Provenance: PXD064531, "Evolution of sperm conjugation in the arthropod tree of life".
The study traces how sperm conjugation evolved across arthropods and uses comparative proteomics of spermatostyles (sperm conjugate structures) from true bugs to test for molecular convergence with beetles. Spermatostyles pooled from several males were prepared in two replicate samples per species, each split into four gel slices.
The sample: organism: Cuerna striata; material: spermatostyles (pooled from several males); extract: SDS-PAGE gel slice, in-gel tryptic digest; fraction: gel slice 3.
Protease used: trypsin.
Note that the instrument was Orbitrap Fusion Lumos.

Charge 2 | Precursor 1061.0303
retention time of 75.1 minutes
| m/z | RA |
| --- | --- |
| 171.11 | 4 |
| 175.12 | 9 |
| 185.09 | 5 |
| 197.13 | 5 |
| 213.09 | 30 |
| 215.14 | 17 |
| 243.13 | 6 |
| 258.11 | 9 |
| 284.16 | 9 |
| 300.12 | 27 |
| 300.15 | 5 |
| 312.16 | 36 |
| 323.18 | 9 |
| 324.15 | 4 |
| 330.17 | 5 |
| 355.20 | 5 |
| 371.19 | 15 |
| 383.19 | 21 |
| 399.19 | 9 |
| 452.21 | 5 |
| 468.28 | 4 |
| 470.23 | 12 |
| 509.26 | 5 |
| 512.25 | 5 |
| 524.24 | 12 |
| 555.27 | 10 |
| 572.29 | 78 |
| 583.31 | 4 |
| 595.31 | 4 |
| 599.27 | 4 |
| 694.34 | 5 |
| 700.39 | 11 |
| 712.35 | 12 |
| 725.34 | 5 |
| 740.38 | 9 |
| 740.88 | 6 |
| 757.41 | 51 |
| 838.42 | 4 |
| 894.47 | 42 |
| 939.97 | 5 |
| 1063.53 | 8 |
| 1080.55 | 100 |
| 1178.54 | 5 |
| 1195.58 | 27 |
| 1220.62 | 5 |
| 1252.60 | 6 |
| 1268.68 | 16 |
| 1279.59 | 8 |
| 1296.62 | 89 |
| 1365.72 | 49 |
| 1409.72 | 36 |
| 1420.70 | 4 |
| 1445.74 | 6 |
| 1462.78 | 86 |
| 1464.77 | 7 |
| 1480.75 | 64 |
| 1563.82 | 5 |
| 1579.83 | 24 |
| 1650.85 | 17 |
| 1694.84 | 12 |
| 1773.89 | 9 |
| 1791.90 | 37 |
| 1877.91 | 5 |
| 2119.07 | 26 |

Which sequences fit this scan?
EISPDVAITDWHGKPWNR - 99%

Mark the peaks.
1080.55: y8, 1296.62: y10, 572.29: y4, 1480.75: y12, 757.41: y6, 894.47: y7, 1791.90: y15, 312.16: b3-H2O, 1409.72: y11, 213.09: internal-PD, 1195.58: y9, 300.12: internal-SPD, 383.19: internal-PDVA, 215.14: a2, 1694.84: y14, 712.35: b7, 524.24: b5-H2O, 700.39: y5, 555.27: y4-NH3, 175.12: y1, 1773.89: y15-H2O, 740.38: y6-NH3, 399.19: internal-SPDV, 323.18: internal-HGK, 1279.59: y10-NH3, 1063.53: y8-NH3, 243.13: b2, 740.88: y12++, 939.97: y16++, 694.34: b7-H2O, 185.09: internal-SP, 509.26: internal-WHGK, 330.17: b3, 324.15: internal-WH
Another precursor seems to contribute: IGEAVSTPPPNFEIHSGLVR [z=2] - 171.11: b2, 300.15: b3, 371.19: b4, 1268.68: y11, 1365.72: y12, 1462.78: y13, 1563.82: y14